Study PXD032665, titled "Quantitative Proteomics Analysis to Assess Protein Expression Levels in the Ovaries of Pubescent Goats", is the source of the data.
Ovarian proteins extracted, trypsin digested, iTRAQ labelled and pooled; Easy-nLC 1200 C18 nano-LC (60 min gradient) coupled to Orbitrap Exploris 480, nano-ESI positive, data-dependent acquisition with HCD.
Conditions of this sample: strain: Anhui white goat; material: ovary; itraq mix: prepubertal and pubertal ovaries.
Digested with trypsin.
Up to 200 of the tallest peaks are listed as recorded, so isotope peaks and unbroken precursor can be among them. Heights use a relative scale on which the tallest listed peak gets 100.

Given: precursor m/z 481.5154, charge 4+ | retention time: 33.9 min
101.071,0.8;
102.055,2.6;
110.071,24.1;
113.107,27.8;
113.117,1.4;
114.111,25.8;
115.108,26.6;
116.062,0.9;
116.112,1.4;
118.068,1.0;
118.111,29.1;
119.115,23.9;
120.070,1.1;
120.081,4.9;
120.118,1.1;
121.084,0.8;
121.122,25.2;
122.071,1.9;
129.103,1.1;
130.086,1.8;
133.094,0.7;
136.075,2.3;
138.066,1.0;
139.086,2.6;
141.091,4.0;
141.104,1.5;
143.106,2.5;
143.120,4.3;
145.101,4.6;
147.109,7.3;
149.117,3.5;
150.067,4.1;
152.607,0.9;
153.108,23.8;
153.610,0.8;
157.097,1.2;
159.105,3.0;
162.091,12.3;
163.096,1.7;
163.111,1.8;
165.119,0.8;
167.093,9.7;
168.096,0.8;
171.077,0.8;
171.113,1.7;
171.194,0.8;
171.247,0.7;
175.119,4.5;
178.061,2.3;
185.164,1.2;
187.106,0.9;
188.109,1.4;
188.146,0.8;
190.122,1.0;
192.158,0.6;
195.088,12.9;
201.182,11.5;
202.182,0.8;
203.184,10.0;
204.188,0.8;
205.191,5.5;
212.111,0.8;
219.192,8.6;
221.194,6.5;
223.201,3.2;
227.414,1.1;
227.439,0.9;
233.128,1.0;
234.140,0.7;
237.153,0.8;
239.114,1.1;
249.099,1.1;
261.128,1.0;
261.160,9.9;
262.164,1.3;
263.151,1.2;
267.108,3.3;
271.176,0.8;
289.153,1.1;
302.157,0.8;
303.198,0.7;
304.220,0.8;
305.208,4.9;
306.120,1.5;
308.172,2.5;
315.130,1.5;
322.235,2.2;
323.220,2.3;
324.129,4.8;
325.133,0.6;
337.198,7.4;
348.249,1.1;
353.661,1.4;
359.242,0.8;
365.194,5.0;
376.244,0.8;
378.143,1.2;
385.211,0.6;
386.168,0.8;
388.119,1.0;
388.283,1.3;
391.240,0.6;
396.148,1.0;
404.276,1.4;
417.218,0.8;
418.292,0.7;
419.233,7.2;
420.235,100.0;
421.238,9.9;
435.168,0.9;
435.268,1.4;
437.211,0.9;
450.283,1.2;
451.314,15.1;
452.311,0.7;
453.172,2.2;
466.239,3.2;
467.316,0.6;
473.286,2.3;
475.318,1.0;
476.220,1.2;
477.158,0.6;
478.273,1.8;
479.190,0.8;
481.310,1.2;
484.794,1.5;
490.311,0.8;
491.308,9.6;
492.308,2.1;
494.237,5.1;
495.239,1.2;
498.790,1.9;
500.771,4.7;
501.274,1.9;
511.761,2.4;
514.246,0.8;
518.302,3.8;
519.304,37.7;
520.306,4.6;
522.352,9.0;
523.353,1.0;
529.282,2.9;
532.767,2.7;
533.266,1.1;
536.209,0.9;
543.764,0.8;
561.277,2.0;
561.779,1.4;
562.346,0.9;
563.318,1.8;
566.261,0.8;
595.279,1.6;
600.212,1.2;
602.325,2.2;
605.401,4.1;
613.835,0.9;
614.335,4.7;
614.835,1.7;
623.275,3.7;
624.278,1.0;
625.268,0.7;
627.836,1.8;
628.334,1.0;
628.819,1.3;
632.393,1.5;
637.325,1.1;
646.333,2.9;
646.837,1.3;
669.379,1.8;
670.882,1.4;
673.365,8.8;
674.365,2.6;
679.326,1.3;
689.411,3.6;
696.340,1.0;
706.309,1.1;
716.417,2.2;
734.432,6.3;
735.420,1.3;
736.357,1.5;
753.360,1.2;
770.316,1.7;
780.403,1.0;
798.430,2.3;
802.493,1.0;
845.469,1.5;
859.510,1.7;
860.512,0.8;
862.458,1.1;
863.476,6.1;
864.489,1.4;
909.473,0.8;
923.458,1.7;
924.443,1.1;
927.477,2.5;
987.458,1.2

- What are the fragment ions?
    102.055 immonium E
  110.071 immonium H
  113.107 reporter ion
  113.117 reporter ion
  114.111 reporter ion
  115.108 reporter ion
  116.112 reporter ion
  118.111 reporter ion
  119.115 reporter ion
  120.118 reporter ion
  121.122 reporter ion
  167.093 internal-GH-28
  168.096 internal-GH-28 isotope
  171.113 internal-LG
  195.088 internal-GH
  239.114 internal-HE-28
  249.099 internal-HE-18
  267.108 internal-HE
  305.208 tag ion
  306.120 internal-GHE-18
  308.172 internal-LGH
  324.129 internal-GHE
  325.133 internal-GHE isotope
  396.148 internal-HEE
  420.235 b1
  421.238 b1 isotope
  437.211 internal-LGHE
  451.314 y1
  453.172 internal-GHEE
  491.308 a2
  492.308 a2 isotope
  498.790 b7^2
  500.771 y6-64^2
  501.274 y6-64^2 isotope
  519.304 b2
  520.306 b2 isotope
  522.352 y2
  523.353 y2 isotope
  529.282 y7-64^2
  532.767 y6^2
  533.266 y6^2 isotope
  561.277 y7^2
  561.779 y7^2 isotope
  563.318 b8^2
  614.335 y9-64^2
  614.835 y9-64^2 isotope
  627.836 b9^2
  628.334 b9^2 isotope
  632.393 b3
  637.325 y9-18^2
  646.333 y9^2
  646.837 y9^2 isotope
  669.379 y3
  689.411 b4
  734.432 y4-64
  780.403 y4-18
  798.430 y4
  802.493 b5
  859.510 b6
  860.512 b6 isotope
  863.476 y5-64
  909.473 y5-18
  927.477 y5

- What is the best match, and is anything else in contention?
  1) [iTRAQ8plex]-DVLGLGHEEM[Oxidation]AK[iTRAQ8plex] (99%)

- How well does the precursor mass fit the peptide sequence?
  Referenced to the computed m/z of 481.5171, the error is -3.5 ppm.

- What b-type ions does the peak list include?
  b1, b2, b3, b4, b5, b6, b7, b8 and b9.

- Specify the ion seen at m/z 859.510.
  m/z 859.510 is labelled b6, which refers to the first 6 residues (DVLGLG), charge 1+.

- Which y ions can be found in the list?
  y1, y2, y3, y4, y5, y6, y7 and y9.